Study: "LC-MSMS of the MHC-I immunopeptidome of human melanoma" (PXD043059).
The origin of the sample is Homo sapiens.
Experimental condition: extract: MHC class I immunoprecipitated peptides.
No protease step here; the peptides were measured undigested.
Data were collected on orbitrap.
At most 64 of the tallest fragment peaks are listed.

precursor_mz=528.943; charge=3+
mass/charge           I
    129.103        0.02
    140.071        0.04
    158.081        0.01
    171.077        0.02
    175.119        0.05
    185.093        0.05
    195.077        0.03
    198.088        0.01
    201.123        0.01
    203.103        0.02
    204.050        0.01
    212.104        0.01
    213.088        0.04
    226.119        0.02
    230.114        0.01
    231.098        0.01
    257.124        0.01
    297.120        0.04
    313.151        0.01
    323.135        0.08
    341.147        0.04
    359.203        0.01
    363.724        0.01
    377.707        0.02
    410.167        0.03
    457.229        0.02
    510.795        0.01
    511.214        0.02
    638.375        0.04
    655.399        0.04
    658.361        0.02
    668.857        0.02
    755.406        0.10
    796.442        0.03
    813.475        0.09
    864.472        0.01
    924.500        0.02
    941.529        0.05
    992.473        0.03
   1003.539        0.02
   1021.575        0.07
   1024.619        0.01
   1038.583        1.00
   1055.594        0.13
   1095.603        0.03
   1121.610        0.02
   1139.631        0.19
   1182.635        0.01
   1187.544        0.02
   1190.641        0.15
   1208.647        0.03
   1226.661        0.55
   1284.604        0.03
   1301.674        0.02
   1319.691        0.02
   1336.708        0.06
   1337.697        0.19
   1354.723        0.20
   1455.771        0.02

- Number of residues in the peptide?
  Residue count: 14.

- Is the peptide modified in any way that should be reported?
  Nope.

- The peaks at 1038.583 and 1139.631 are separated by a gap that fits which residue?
  The gap is 101.048, which matches threonine (T), residue mass 101.048.

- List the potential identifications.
  1) ETQSTPQSAPQVRR 0.99

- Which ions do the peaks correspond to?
  y1 175.12; a2 203.10; internal TQ-H2O 212.10; b2-H2O 213.09; internal PQ 226.12; internal TQ 230.11; b2 231.10; internal PQS 313.15; b3-H2O 341.15; y6++ 363.72; y9-H2O++ 510.80; y5-NH3 638.38; y5 655.40; y12-H2O++ 668.86; y7-NH3 796.44; y7 813.48; y8-NH3 924.50; y8 941.53; y9 1038.58; y10-H2O 1121.61; y10 1139.63; y11-H2O 1208.65; y11 1226.66; y12-H2O 1336.71; y12-NH3 1337.70; y12 1354.72; y13 1455.77